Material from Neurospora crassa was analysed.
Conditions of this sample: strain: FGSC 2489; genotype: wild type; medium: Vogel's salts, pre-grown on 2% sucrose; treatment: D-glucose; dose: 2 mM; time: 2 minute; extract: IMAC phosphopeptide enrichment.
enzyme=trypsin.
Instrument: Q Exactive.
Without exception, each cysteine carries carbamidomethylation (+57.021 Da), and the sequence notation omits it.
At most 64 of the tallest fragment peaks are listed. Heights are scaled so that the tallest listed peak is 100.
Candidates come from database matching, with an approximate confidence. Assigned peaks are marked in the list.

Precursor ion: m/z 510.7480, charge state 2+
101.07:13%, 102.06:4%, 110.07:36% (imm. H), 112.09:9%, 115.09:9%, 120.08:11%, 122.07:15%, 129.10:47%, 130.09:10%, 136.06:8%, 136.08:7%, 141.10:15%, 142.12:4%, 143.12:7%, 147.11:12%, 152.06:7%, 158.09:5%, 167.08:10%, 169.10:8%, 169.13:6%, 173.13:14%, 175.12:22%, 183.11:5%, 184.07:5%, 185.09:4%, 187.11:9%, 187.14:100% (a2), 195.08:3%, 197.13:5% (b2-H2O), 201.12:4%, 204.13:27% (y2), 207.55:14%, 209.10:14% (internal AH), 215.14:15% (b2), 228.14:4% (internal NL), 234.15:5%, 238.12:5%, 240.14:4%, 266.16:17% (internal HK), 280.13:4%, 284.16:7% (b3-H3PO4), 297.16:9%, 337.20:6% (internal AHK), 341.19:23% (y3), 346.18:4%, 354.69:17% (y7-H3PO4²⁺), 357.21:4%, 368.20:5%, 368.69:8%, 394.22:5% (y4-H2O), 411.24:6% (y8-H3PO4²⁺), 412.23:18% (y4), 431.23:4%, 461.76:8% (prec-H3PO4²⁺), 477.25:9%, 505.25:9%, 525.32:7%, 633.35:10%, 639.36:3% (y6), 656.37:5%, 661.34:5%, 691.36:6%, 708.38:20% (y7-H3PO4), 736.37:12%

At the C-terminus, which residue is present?
The residue is glycine (G).

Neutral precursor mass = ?
The value is 1019.481 Da, the product of (m/z − 1.00728) and 2.

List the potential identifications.
TLS[+79.9663]NLAHKG
Confidence: high

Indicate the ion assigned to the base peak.
m/z: 187.14 | Ion: a2 | Description: the first 2 residues (TL), charge 1+, minus CO

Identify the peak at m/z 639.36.
m/z 639.36 is due to y6, that is, the last 6 residues (NLAHKG), charge 1+.

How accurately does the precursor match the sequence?
The m/z calculates to 510.7473, so the error is +1.3 ppm.